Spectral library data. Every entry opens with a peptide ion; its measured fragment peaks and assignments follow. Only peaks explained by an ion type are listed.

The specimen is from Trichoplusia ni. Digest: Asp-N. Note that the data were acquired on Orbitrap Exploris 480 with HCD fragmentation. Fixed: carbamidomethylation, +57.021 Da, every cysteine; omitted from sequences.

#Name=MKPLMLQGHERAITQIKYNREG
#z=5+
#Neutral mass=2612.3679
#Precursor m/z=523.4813
Peak m/z  rel. int.  annotation
260.143  16  b2+
342.184  14  int(PLM)
383.696  16  y6++
471.654  9  y20^5
471.854  15  y20^5 13C
475.224  13  y4+
554.791  7  y9++
572.304  8  y14+++
572.639  11  y14+++ 13C
591.312  48  y15+++
601.322  7  b5+
633.998  46  y16+++
638.290  80  y5+
671.694  64  y17+++
715.372  100  y18+++
753.068  50  y19+++
766.385  50  y6+
785.420  8  y20+++
879.468  18  y7+
886.464  34  y15++
941.988  11  y16-NH3++
950.492  23  y16++
1007.033  14  y17++
1007.538  23  y17++ 13C
1108.578  9  y9+
//
Confidence: confident, 99%

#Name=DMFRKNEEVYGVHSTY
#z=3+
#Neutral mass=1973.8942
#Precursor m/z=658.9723
Peak m/z  rel. int.  annotation
120.081  21  F immonium
136.076  72  Y immonium
161.092  17  int(ST-CO)
171.077  74  int(ST-H2O)
182.081  46  y1+
189.087  32  int(ST)
207.087  12  int(HS-H2O)
219.080  100  a2+
225.098  27  int(HS)
247.075  32  b2+
283.129  34  y2+
294.156  21  int(GVH)
388.181  13  b6-NH3++
396.695  16  b6++
457.219  29  int(YGVH)
461.216  23  b7++
489.209  22  y4-H2O+
507.220  37  y4+
517.227  14  b8-NH3++
525.738  55  b8++
550.245  17  b4+
575.272  34  b9++
645.301  27  y6-H2O+
652.970  11  parent-H2O+++
663.310  33  y6+
678.340  22  b5+
685.317  24  b11++
734.849  33  b12++
792.382  15  b6+
803.381  17  b13++
803.879  23  b13++ 13C
808.364  20  y7-H2O+
826.374  68  y7+
864.921  12  y14++
921.425  17  b7+
925.442  17  y8+
1050.469  28  b8+
1440.696  12  a12+
1468.691  21  b12+
//
Confidence: confident, 99%

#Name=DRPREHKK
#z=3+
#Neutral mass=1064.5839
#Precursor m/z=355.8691
Peak m/z  rel. int.  annotation
129.102  100  y1-H2O+
130.086  41  y1-NH3+
147.113  29  y1+
255.109  17  b2-NH3+
272.135  8  b2+
317.526  10  y7+++
327.670  15  b5++
349.865  29  parent-H2O+++
350.195  27  parent-NH3+++
396.199  28  b6++
397.736  9  y6++
451.733  18  b7-NH3++
460.246  45  b7++
637.306  8  b5-NH3+
774.366  8  b6-NH3+
//
Confidence: fairly confident, 95%

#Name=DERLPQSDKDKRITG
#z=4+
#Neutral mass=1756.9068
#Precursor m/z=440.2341
Peak m/z  rel. int.  annotation
177.087  10  y2+
201.093  13  b3++
217.082  26  a2+
226.119  19  int(PQ)
286.152  6  int(ER)
287.688  7  y5++
306.161  7  b5++
345.201  7  y6++
383.168  7  b3-H2O+
399.237  8  int(ERL)
400.736  10  y7-NH3++
401.178  81  b3+
409.248  47  y7++
415.557  17  y11+++
415.891  17  y11+++ 13C
446.273  10  y4+
466.762  12  y8++
486.266  22  a4+
501.273  9  y9-H2O++
505.287  30  y13+++
510.278  92  y9++
514.262  76  b4+
548.301  17  y14+++
565.303  29  y10-H2O++
565.795  100  y10-NH3++
574.308  20  y10++
574.369  52  y5+
622.834  34  y11++
689.395  45  y6+
817.491  10  y7+
1019.547  13  y9+
//
Confidence: confident, 99%

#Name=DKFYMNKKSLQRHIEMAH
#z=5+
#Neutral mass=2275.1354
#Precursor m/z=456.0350
Peak m/z  rel. int.  annotation
120.081  85  F immonium
136.076  49  Y immonium
156.077  100  y1+
201.124  7  int(SL)
226.119  33  b2-H2O+
227.113  14  y2+
243.147  6  int(NK)
244.129  11  b2+
283.144  23  int(FY-CO)
311.139  8  int(FY)
358.155  14  y3+
373.187  7  b3-H2O+
391.198  11  b3+
407.876  7  y10+++
433.029  10  y17^5
433.231  9  y17^5 13C
450.575  10  y11+++
452.432  8  parent-H2O^5
452.631  19  parent-NH3^5
452.830  19  parent-NH3^5 13C
453.030  9  parent-NH3^5 13C2
469.186  9  y4-H2O+
487.197  16  y4+
493.275  9  y12+++
531.290  19  y13+++
559.629  6  b13+++
559.963  7  b13+++ 13C
574.969  32  y14+++
611.312  28  y10++
629.323  29  y15+++
675.360  23  y11++
739.408  6  y12++
796.430  5  y13++
//
Confidence: confident, 99%